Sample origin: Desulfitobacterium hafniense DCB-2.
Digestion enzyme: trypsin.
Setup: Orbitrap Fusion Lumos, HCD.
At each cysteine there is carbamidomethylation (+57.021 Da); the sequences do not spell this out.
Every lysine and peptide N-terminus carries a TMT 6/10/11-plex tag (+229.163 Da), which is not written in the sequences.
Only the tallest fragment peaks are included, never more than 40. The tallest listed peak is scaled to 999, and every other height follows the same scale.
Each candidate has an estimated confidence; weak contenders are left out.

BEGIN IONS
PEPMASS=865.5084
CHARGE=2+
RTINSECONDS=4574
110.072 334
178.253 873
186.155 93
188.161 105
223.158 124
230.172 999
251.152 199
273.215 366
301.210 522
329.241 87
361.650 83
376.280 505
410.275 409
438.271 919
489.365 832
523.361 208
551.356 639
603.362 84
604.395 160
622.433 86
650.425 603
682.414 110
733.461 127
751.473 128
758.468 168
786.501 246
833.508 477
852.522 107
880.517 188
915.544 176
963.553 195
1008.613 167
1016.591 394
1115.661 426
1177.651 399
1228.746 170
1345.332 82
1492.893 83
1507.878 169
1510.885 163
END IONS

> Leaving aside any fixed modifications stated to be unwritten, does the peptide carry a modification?
The answer is yes: oxidation on M7.

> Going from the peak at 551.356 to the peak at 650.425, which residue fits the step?
A residue mass of 99.068, that of valine (V), matches the observed gap of 99.069.

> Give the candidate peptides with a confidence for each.
AHLVTEM[Oxidation]VDIK
Match probability: 99%

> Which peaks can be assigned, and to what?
{"110.072": "Imm-H", "223.158": "int(HL-CO)", "230.172": "whole tag", "251.152": "int(HL)", "273.215": "a1", "301.210": "b1", "376.280": "y1", "410.275": "a2", "438.271": "b2", "489.365": "y2", "523.361": "a3", "551.356": "b3", "604.395": "y3", "622.433": "a4", "650.425": "b4", "733.461": "b5-H2O", "751.473": "b5", "786.501": "y5-CH4SO", "833.508": "prec-CH4SO(2+)", "852.522": "a6", "880.517": "b6", "915.544": "y6-CH4SO", "963.553": "b7-CH4SO", "1016.591": "y7-CH4SO", "1115.661": "y8-CH4SO", "1177.651": "b9-CH4SO", "1228.746": "y9-CH4SO"}

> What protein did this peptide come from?
Cob(I)alamin adenosyltransferase (Dhaf_3008, B8FYV8), residues 152 to 162.

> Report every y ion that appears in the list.
y1, y2 and y3.

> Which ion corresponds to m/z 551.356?
That peak, m/z 551.356, is b3: the first 3 residues (AHL), charge 1+.